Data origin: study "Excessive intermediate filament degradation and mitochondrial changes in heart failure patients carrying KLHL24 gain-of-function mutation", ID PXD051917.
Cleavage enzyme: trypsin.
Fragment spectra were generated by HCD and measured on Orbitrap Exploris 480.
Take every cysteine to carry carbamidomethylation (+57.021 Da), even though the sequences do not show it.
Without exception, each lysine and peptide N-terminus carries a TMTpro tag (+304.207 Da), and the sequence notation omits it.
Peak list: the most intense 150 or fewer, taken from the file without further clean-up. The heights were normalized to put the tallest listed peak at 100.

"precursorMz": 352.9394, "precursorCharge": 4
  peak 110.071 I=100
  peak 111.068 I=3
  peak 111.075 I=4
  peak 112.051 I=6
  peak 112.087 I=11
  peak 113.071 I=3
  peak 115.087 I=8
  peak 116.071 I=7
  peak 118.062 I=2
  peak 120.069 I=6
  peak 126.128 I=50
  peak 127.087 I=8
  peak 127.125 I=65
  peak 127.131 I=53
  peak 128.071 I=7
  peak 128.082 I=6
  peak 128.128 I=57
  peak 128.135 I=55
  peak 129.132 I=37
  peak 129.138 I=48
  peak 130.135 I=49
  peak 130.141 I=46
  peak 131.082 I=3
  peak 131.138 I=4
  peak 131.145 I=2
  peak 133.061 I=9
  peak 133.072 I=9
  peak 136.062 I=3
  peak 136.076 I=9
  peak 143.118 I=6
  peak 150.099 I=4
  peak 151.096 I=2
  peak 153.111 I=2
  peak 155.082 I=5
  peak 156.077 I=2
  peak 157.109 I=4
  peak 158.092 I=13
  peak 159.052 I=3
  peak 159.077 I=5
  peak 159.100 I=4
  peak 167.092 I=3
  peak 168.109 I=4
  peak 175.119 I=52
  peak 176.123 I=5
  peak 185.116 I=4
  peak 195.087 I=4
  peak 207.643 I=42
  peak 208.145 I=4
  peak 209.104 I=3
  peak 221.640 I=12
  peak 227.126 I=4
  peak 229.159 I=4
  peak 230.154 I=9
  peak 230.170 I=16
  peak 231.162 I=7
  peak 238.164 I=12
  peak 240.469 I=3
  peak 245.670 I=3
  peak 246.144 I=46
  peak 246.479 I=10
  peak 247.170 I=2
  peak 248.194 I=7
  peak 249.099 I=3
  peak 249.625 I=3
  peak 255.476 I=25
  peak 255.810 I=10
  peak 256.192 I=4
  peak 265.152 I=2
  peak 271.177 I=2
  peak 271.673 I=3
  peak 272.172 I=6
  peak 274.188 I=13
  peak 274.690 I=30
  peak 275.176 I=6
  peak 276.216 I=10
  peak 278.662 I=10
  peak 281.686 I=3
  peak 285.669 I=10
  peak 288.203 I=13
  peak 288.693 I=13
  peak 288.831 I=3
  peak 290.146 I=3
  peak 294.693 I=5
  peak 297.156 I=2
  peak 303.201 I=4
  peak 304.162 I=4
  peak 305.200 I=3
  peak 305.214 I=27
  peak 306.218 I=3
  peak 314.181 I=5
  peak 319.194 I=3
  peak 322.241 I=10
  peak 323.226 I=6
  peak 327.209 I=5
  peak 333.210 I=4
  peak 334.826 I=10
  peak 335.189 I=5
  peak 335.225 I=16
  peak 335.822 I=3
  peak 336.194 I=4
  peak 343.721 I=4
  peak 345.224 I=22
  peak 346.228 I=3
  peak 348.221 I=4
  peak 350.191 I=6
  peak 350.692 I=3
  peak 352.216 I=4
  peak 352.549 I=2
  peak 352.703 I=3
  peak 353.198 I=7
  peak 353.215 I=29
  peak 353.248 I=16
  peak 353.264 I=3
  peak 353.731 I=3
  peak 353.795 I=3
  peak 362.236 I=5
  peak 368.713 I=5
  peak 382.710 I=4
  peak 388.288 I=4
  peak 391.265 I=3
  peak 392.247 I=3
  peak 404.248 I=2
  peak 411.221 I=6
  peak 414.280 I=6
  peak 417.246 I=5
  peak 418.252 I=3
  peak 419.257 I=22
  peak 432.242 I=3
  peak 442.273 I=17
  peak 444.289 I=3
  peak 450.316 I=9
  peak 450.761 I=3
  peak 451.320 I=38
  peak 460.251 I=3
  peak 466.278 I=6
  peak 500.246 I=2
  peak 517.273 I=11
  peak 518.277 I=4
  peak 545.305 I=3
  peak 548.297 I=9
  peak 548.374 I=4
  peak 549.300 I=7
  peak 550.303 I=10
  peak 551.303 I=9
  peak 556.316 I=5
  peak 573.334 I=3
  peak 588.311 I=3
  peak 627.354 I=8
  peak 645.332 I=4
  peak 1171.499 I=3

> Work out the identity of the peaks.
y1 = 175.119 | y2 = 288.203 | y3 = 345.224 | y4 = 460.251 | y5 = 517.273 | y6 = 588.311 | y7 = 645.332 | b1 = 442.273 | b1^2 = 221.640 | b2 = 556.316 | b2^2 = 278.662 | b3 = 627.354 | b3^2 = 314.181 | b4^2 = 382.710 | b4^3 = 255.476 | b5^2 = 411.221 | y1-H2O = 157.109 | y1-NH3 = 158.092 | y2-NH3 = 271.177 | y5-NH3 = 500.246 | a1 = 414.280 | immonium H = 110.071 | immonium R-NH3 = 112.087 | cleaved tag = 305.214 | reporter = 126.128 | reporter = 127.125 | reporter = 127.131 | reporter = 128.128 | reporter = 128.135 | reporter = 129.132 | reporter = 129.138 | reporter = 130.135 | reporter = 130.141 | reporter = 131.138 | reporter = 131.145 | immonium H M+1 = 111.075 | y1 M+1 = 176.123 | b4^3 M+1 = 255.810 | cleaved tag M+1 = 306.218 | y3 M+1 = 346.228 | y5 M+1 = 518.277

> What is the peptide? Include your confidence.
HNAHGAGN(deam)GLR
Reliability: near certain

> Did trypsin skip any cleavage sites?
None.

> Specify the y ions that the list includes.
y1, y2, y3, y4, y5, y6 and y7.